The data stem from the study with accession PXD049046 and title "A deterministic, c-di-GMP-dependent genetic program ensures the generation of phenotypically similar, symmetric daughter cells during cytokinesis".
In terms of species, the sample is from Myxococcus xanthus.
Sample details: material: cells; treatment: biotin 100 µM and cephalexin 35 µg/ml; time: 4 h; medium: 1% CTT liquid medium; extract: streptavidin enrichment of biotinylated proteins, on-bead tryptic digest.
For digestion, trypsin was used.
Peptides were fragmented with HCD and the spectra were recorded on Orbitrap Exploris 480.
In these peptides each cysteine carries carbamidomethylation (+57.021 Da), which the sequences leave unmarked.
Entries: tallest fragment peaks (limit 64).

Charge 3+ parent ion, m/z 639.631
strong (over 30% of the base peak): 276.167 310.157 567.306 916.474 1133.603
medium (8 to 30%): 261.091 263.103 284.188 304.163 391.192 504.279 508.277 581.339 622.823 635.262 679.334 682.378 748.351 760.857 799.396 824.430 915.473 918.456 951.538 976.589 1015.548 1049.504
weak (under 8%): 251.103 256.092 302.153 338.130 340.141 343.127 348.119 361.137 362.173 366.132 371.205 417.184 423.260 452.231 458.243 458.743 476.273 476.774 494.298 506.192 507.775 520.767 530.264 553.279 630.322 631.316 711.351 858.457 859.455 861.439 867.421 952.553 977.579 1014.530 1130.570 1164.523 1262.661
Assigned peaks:
  423.260 y(3)
  494.298 y(4)
  682.378 y(6)
  1133.603 y(8)
  567.306 y(8)(2+)
  361.137 b(4)
  622.823 y(9)-H2O(2+)
  256.092 b(3)-H2O
  343.127 b(4)-H2O
  506.192 b(5)-H2O
  348.119 DSY-H2O internal
  366.132 DSY internal
  553.279 PK(bio)T internal
  711.351 PK(bio)TSA internal
  824.430 PK(bio)TSAL internal
Peptide candidates:
#1 ASDSYMEPK(bio)TSALYK, very likely, 90%
Mods: biotinylation on K9
Calculated monoisotopic mass: 1915.8696 Da
Intensity explained: 31%
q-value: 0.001
Neutral mass: 1915.871 Da